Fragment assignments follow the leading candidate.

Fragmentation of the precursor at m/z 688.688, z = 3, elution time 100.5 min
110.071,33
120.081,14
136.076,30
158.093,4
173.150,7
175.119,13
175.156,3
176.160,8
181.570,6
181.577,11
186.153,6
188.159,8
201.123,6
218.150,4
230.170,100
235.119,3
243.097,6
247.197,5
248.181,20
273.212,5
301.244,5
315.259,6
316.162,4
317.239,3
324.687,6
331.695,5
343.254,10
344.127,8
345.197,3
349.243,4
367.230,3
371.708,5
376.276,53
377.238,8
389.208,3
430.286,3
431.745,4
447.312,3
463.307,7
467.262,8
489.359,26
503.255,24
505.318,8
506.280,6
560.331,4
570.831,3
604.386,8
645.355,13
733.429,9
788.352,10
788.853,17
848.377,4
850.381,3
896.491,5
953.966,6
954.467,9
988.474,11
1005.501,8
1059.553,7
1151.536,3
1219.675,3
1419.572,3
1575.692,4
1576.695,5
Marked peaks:
mz,ion
376.276,y1 +K(tmt)
489.359,y2 +L
604.386,y3 +D
733.429,y4 +E
896.491,y5 +Y
1059.553,y6 +Y
377.238,b1 +(tmt)-F
506.280,b2 +E
331.695,b3++ +R
1005.501,b6 +PMD
503.255,b6++
1575.692,b10
788.352,b10++
645.355,b3-NH3
371.708,b4-NH3++
988.474,b6-NH3
1151.536,b7-NH3
349.243,a1
344.127,int. PMD
120.081,immonium F
136.076,immonium Y
230.170,cleaved tag
788.853,b10++ isotope
1576.695,b10 isotope
Candidate: (tmt)-FERPMDYYEDLK(tmt) [99%]
Modified residues: a TMT 6/10/11-plex tag on the N-terminus and a TMT 6/10/11-plex tag on K12
Elemental formula: C89[13C]8H144N18[15N]2O27S
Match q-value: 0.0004
Source protein: Nectin-3 (Nectin3, Q9JLB9)
Organism: Mus musculus
Observed mass: 2063.042 Da
Order not fixed by the main ion series: P4-D6

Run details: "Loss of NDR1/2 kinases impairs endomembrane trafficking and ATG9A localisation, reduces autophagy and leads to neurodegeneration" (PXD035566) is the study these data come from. The sample was prepared from Mus musculus. The sample: strain: C57BL/6J background; material: hippocampus; time: postnatal day 20; extract: total proteome (phospho-enrichment flow-through), high-pH reversed-phase fraction; tmt mix: 5 control and 5 Ndr1/2 double knockout hippocampi; fraction: high-pH fraction 4. The proteins underwent trypsin digestion. How were the spectra acquired? On Orbitrap Eclipse, using HCD.